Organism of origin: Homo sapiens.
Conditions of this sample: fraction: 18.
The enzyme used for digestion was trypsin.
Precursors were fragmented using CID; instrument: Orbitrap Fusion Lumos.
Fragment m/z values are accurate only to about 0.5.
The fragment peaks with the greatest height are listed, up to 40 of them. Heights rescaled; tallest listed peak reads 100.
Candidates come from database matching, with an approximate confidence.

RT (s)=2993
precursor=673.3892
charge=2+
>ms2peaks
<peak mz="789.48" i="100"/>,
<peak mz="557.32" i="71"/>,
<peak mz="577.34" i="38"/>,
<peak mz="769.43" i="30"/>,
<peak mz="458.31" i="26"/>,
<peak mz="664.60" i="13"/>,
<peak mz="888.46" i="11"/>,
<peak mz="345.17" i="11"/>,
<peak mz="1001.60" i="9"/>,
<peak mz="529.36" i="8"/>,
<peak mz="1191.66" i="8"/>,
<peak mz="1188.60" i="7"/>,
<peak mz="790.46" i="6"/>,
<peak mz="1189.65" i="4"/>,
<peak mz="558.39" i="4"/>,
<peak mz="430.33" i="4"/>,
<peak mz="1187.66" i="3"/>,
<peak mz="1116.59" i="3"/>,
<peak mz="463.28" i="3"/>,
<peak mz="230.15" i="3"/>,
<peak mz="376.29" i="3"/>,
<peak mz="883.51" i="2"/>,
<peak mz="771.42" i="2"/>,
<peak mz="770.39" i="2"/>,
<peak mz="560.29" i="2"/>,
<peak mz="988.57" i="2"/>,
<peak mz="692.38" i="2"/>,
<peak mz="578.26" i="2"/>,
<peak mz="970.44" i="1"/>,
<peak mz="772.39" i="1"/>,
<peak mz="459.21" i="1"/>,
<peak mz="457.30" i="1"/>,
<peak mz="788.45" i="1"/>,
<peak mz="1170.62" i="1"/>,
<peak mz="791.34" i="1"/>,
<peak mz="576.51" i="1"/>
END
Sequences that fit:
1. (+229.16)-DLVPDNSK(+229.16) (confidence 0.99)
Modifications: a TMT 6/10/11-plex tag on the N-terminus and a TMT 6/10/11-plex tag on K8
Monoisotopic mass: 1344.7655 Da
Precursor error: -1.2 ppm
Neutral mass: 1344.764 Da
Residues the ladder does not order: P4-D5
Peak assignments:
b1: 345.17
y1: 376.29
a2: 430.33
b2: 458.31
b2 isotope: 459.21
y2: 463.28
a3: 529.36
b3: 557.32
b3 isotope: 558.39
y3-NH3: 560.29
y3: 577.34
y3 isotope: 578.26
parent-H2O 2+: 664.60
b5: 769.43
b5 isotope: 770.39
y5-H2O: 771.42
y5: 789.48
y5 isotope: 790.46
b6: 883.51
y6: 888.46
b7: 970.44
y7: 1001.60